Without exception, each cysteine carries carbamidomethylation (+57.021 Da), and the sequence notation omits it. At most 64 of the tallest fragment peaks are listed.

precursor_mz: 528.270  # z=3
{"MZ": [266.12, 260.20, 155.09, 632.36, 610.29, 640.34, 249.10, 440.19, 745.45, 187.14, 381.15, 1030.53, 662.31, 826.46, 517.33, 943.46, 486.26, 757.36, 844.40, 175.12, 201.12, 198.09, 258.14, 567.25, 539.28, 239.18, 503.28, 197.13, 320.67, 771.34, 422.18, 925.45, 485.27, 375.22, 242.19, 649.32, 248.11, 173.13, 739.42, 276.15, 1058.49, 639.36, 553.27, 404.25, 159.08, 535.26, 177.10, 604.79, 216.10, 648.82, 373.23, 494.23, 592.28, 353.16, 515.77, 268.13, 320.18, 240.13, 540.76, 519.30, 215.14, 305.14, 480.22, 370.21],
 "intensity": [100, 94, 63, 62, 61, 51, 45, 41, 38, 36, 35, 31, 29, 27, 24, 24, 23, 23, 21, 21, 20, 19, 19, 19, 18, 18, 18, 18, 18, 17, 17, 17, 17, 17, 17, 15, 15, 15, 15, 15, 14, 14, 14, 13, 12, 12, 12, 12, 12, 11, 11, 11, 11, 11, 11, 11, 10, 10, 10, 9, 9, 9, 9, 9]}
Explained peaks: 173.13 = int SI-CO, 198.09 = int QS-H2O, 201.12 = int SI, 216.10 = int QS, 240.13 = int SIG-H2O, 242.19 = y2-H2O, 248.11 = b2-H2O, 249.10 = b2-NH3, 258.14 = int SIG, 260.20 = y2, 266.12 = b2, 320.67 = y5++, 353.16 = b3, 370.21 = y6++, 375.22 = y3, 381.15 = int HQN[Deamidated], 422.18 = b4-H2O, 440.19 = b4, 480.22 = int VHQN[Deamidated], 485.27 = y4-H2O, 486.26 = y4-NH3, 494.23 = int HQN[Deamidated]L, 503.28 = y4, 515.77 = y9++, 535.26 = b5-H2O, 540.76 = b10++, 553.27 = b5, 592.28 = b6-H2O, 604.79 = b11++, 610.29 = b6, 640.34 = y5, 662.31 = b12++, 739.42 = y6, 757.36 = b7, 844.40 = b8, 925.45 = b9-H2O, 943.46 = b9, 1030.53 = y9
Best candidate: HQSSIGFSVHQN[Deamidated]LK, 99%
Formula: C69H107N21O22
Intensity explained: 64%
Bonds covered: 11 of 13
Taxon: Homo sapiens
Observed mass: 1581.788 Da
Residues whose order the peaks leave open: H1-Q2, L13-K14

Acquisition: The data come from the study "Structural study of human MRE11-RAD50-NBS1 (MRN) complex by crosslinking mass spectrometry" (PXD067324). Sample organism: Homo sapiens. Experimental condition: material: purified recombinant MRN complex with ATM and DNA; strain: Expi293F (expression host); treatment: BS3 crosslinking with 80 bp dsDNA, ATP and ATM; extract: in-gel trypsin digest. Digestion of the proteins employed trypsin. Spectra were acquired on Orbitrap Exploris 480. Peaks come from MaxQuant's processed lists, in which most multiply charged fragments are given as 1+.